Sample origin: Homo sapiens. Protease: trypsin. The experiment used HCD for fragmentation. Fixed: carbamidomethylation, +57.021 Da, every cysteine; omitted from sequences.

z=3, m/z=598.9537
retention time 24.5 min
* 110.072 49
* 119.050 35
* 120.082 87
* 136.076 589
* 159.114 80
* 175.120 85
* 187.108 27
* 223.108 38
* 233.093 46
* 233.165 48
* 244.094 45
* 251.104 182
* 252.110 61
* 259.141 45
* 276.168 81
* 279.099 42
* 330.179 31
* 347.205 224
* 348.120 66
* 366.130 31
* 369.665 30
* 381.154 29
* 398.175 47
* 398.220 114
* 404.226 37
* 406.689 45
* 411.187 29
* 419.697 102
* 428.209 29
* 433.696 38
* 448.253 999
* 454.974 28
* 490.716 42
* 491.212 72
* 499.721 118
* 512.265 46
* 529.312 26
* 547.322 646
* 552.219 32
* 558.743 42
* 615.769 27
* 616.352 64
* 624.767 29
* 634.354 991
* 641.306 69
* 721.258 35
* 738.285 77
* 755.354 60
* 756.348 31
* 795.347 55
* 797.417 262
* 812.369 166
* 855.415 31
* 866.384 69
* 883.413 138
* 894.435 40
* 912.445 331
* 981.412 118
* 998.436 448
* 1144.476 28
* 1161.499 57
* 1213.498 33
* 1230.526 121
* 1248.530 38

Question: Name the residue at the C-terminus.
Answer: Arginine, i.e. R.

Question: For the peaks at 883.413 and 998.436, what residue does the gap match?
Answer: Here the gap is 115.023, a match for asparagine (N) with deamidation with its residue mass of 115.027.

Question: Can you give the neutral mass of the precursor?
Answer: Multiplying (m/z − 1.00728) by 3 gives a neutral mass of 1793.839 Da.

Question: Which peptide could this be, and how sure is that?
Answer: FIHNENGAN(+0.98)YSVTATR
Conf.: very strong, 99%
Next best: none close

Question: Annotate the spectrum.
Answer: 110.072 imm(H) | 120.082 imm(F) | 136.076 imm(Y) | 159.114 int. SV-28 | 175.120 y1 | 187.108 int. SV | 223.108 int. YS-28 | 233.093 int. YS-18 | 233.165 a2 | 244.094 int. NE | 251.104 int. YS | 252.110 int. HN | 259.141 y2-17 | 276.168 y2 | 279.099 int. N(+0.98)Y | 330.179 y3-17 | 347.205 y3 | 348.120 int. N(+0.98)YS-18 | 366.130 int. N(+0.98)YS | 369.665 b6-17^2 | 381.154 int. HNE | 398.175 b7-17^2 | 398.220 b3 | 406.689 b7^2 | 433.696 b8-17^2 | 448.253 y4 | 490.716 b9-18^2 | 491.212 b9-17^2 | 499.721 b9^2 | 512.265 b4 | 529.312 y5-18 | 547.322 y5 | 615.769 b11-18^2 | 624.767 b11^2 | 634.354 y6 | 641.306 b5 | 755.354 b6 | 795.347 b7-17 | 797.417 y7 | 812.369 b7 | 855.415 a8 | 866.384 b8-17 | 883.413 b8 | 894.435 y8-18 | 912.445 y8 | 981.412 b9-17 | 998.436 b9 | 1144.476 b10-17 | 1161.499 b10 | 1230.526 b11-18 | 1248.530 b11